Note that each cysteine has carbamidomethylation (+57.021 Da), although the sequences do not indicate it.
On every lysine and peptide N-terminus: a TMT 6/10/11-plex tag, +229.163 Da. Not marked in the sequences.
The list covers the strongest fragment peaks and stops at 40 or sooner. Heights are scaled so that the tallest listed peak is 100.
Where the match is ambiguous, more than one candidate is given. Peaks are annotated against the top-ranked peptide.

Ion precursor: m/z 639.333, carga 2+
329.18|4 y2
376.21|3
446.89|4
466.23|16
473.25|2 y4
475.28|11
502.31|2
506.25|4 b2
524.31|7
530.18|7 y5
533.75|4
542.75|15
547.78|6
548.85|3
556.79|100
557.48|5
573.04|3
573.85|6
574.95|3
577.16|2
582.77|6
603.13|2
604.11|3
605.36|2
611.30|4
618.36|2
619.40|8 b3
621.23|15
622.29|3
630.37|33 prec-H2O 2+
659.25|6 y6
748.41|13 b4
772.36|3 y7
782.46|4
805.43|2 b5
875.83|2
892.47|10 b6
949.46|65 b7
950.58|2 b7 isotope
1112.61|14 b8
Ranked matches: {"YILEGSGYF": "99%"}
Mods: only the fixed ones
Share of listed intensity explained: 42%
Bond coverage: 7 of 8
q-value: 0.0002
Protein match: Acireductone dioxygenase (Adi1, Q562C9)
Location: 97-105
Measured neutral mass: 1276.651 Da
Peptide ends: one end was not made by the enzyme

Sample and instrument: The origin of the sample is Rattus norvegicus. Conditions of this sample: strain: Han Wistar (RjHan:WI); time: 12 weeks on diet; diet: CDAA and CSAA animals mixed in one TMT plex. Protease used: trypsin. Fragmentation: CID; instrument: Orbitrap Fusion Lumos. Fragment masses are of low resolution, good to about 0.5 m/z.